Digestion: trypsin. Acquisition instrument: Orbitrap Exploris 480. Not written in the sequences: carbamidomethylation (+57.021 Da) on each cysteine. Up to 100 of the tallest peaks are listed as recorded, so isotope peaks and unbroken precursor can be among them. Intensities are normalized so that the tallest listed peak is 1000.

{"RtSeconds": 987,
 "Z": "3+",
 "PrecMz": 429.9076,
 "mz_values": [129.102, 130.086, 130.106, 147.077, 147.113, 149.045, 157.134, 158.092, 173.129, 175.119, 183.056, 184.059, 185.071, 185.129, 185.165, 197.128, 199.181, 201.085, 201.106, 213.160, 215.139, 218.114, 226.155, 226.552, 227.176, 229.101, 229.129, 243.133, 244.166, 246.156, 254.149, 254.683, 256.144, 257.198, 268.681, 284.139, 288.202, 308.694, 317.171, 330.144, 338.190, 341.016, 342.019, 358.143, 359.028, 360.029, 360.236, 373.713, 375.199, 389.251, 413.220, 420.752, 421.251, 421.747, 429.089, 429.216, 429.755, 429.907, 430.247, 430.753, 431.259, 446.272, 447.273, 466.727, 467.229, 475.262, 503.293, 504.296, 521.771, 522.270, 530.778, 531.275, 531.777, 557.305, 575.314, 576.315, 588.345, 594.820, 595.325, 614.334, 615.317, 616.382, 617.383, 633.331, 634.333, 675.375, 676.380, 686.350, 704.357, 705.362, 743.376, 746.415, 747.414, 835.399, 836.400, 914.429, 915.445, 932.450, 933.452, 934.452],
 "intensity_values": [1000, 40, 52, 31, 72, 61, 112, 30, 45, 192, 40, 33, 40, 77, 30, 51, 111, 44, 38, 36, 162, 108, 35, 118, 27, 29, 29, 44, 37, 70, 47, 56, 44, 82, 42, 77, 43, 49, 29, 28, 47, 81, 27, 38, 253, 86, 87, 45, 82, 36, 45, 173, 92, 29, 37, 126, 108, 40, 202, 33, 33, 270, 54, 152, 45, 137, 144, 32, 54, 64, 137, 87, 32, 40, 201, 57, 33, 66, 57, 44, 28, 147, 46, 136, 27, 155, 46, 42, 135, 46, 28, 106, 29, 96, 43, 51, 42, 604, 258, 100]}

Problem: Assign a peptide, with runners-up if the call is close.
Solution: VKKPMEEGTIR, probability 0.99

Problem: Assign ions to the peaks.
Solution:
175.12 y1
288.20 y2
389.25 y3
446.27 y4
575.31 y5
704.36 y6
835.40 y7
932.45 y8
466.73 y8++
530.78 y9++
594.82 y10++
557.31 b10++
158.09 y1-NH3
686.35 y6-H2O
521.77 y9-H2O++
429.91 prec+++
358.14 PME internal
447.27 y4 iso1
467.23 y8++ iso1
522.27 y9-H2O++ iso1
531.28 y9++ iso1
531.78 y9++ iso2
576.32 y5 iso1
595.33 y10++ iso1
705.36 y6 iso1
836.40 y7 iso1
933.45 y8 iso1
934.45 y8 iso2

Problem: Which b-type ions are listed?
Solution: b10.

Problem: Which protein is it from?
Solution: Thioredoxin reductase (Ferpe_0971, H9UC38), residues 360 to 370.

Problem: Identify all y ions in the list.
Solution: y1, y2, y3, y4, y5, y6, y7, y8, y9 and y10.

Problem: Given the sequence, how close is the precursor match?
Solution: Against the calculated m/z of 429.9078, the error is -0.5 ppm.